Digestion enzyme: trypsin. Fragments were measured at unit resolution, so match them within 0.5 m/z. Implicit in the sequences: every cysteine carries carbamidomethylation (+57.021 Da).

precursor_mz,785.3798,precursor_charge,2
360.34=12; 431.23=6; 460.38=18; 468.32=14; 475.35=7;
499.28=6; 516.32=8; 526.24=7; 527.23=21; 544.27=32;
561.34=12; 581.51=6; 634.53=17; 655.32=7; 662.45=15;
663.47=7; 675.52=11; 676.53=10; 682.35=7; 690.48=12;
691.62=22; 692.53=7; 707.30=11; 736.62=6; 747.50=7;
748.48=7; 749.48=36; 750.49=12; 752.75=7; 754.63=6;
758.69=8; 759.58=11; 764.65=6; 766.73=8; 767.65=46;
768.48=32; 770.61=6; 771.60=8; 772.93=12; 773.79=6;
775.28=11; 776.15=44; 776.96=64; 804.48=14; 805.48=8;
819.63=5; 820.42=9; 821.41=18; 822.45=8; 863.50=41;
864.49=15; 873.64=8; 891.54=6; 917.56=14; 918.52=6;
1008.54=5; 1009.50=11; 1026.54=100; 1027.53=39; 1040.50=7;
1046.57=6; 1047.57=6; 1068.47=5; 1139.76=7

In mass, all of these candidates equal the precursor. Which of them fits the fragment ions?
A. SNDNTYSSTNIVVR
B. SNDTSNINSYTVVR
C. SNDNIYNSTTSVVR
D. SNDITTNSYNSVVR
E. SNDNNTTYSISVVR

C
Per candidate, the matched b and y ions number 2 for A, 0 for B, 12 for C, 1 for D and 4 for E.

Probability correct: 99%
Explained peaks: 431.23 (b4), 460.38 (y4), 516.32 (a5), 526.24 (b5-18), 527.23 (b5-17), 544.27 (b5), 561.34 (y5), 662.45 (y6), 663.47 (y6+i), 707.30 (b6), 749.48 (y7), 750.49 (y7+i), 776.15 (p-18(2+)), 821.41 (b7), 822.45 (b7+i), 863.50 (y8), 864.49 (y8+i), 1008.54 (y9-18), 1009.50 (b9), 1026.54 (y9), 1027.53 (y9+i), 1139.76 (y10)